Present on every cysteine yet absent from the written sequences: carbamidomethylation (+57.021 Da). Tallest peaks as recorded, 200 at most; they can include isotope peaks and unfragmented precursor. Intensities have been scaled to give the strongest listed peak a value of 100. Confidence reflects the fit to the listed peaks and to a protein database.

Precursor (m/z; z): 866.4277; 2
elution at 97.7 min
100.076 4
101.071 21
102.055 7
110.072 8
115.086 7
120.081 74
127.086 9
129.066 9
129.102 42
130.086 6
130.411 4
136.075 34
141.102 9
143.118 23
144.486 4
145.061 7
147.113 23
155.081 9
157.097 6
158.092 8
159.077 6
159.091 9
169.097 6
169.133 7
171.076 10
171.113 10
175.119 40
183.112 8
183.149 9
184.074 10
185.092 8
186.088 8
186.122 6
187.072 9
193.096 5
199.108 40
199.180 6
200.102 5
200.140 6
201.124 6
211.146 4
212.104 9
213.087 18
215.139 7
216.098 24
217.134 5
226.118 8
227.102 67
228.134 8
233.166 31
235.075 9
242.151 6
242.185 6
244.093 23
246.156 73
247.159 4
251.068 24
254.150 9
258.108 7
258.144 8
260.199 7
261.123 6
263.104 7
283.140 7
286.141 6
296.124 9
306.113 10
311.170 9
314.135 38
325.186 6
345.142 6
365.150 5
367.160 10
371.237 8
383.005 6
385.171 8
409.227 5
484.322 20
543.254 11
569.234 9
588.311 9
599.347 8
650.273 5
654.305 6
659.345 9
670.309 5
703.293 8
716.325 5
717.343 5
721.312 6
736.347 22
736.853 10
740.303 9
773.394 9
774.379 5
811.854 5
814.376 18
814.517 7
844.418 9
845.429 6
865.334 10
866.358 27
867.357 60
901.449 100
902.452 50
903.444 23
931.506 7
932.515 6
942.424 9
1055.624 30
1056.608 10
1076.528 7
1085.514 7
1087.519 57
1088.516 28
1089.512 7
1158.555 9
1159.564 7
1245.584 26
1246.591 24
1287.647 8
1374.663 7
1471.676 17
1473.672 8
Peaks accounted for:
901.449  y10
120.081  immonium F
246.156  y2
1087.519  y11
902.452  y10 13C
175.119  y1
314.135  int. PES
233.166  a2
1088.516  y11 13C
1245.584  y13
1246.591  y13 13C
244.093  int. GDA
736.347  y15++
1471.676  y15
736.853  y15++ 13C
296.124  int. PES-H2O
588.311  y6
1158.555  y12
159.091  immonium W
773.394  y8
844.418  y9
659.345  y7
158.092  y1-NH3
228.134  int. GLG
385.171  int. PESA
102.055  immonium E
1089.512  y11 13C2
1374.663  y14
1159.564  y12 13C
845.429  y9 13C
242.151  int. AGL
286.141  int. LGD
247.159  y2 13C
Call: FLPESAWGANAGLGDAR - confident, 99%
Calculated monoisotopic mass: 1730.8376 Da
Matched intensity: 42%
Cleavages seen: 12 of 16
Protein: Cytochrome c peroxidase, mitochondrial (D9Q98_009390, A0A9D4TPD1)
Species: Chlorella vulgaris
Observed mass: 1730.841 Da
Residues the ladder does not order: F1-L2, G12-D15

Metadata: Origin (species): Chlorella vulgaris. Experimental condition: material: whole cells; treatment: spark discharge; extract: pellet; time: directly processed. Protease for the digest: trypsin. Instrument used: Q Exactive. Fragmentation used: HCD.